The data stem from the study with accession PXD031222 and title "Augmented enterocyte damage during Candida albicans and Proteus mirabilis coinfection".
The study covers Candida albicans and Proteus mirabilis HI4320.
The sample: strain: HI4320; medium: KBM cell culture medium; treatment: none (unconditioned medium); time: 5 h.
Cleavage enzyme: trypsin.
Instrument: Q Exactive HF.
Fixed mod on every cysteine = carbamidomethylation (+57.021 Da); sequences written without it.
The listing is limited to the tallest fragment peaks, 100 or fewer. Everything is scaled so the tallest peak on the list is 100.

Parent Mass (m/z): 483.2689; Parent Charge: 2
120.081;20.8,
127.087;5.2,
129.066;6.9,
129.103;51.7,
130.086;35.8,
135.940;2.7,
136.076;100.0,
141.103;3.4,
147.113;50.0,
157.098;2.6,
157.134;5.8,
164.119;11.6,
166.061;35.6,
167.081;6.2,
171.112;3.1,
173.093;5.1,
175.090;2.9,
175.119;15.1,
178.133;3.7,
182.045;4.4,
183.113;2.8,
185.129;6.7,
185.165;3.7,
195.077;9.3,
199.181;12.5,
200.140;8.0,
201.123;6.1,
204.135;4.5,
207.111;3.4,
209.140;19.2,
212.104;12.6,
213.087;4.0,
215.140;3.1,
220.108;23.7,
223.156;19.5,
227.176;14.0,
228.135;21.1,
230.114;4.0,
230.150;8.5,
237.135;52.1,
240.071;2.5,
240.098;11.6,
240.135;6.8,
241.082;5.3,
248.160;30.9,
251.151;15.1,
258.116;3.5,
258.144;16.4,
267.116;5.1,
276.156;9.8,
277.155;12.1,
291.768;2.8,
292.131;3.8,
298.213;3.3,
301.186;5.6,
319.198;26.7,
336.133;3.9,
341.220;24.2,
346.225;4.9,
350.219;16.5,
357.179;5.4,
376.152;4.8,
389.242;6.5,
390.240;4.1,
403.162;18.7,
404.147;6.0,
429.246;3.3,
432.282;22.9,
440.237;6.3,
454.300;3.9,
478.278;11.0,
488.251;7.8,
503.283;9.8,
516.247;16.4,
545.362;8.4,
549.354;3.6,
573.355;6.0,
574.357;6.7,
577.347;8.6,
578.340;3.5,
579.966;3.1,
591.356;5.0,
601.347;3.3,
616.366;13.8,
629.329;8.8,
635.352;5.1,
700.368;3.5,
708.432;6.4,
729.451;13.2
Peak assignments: y1-H2O at 129.103, y1-NH3 at 130.086, imm. Y at 136.076, y1 at 147.113, a2 at 230.114, y2-H2O at 230.150, b2-H2O at 240.098, b2-NH3 at 241.082, y2 at 248.160, internal LLA at 298.213, y3-H2O at 301.186, y3 at 319.198, internal YLL at 390.240, b3-H2O at 403.162, b3-NH3 at 404.147, y4 at 432.282, b4-H2O at 516.247, y5 at 545.362, b5-H2O at 629.329, b6-H2O at 700.368, y6 at 708.432
Best match: QEYLLATK
Reliability: firm
Other candidates: none found
Calculated monoisotopic mass: 964.5229 Da | Cleavages seen: 6 of 7 | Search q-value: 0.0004 | Observed mass: 964.523 Da
Further peaks fit a co-eluting peptide: VHIINLEK (2+, m/z 483.29): b2 at 237.135, y2 at 276.156, b3 at 350.219, y3 at 389.242, y4 at 503.283, b5 at 577.347, y5 at 616.366, y6 at 729.451